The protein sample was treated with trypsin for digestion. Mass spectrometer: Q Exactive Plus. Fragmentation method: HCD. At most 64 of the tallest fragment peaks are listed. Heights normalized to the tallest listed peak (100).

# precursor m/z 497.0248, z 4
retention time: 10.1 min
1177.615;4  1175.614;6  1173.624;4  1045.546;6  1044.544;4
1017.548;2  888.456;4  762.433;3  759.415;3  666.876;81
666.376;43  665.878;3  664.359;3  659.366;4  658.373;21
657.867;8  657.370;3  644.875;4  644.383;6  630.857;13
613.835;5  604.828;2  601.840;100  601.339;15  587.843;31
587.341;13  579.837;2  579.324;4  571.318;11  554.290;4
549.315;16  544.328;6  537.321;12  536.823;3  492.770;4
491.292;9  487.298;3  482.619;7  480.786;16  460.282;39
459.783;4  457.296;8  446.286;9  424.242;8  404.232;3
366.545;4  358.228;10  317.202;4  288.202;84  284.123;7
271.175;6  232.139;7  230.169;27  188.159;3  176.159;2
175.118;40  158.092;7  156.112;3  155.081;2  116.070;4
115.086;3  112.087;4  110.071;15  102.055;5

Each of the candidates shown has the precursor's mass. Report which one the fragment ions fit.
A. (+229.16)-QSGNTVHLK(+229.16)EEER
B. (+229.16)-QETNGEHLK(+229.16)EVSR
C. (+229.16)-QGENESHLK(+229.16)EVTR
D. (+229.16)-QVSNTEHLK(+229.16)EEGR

D fits best.

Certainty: high, 99%
Peak assignments:
102.055 → E immonium
110.071 → H immonium
112.087 → R-NH3 immonium
158.092 → y1-NH3
175.118 → y1
230.169 → intact tag
232.139 → y2
358.228 → b1
366.545 → y7 3+
424.242 → y5 2+
457.296 → b2
480.786 → y6 2+
492.770 → prec-NH3 4+
544.328 → b3
549.315 → y7 2+
604.828 → y8-H2O 2+
613.835 → y8 2+
658.373 → b4
664.359 → y9 2+
759.415 → b5
888.456 → b6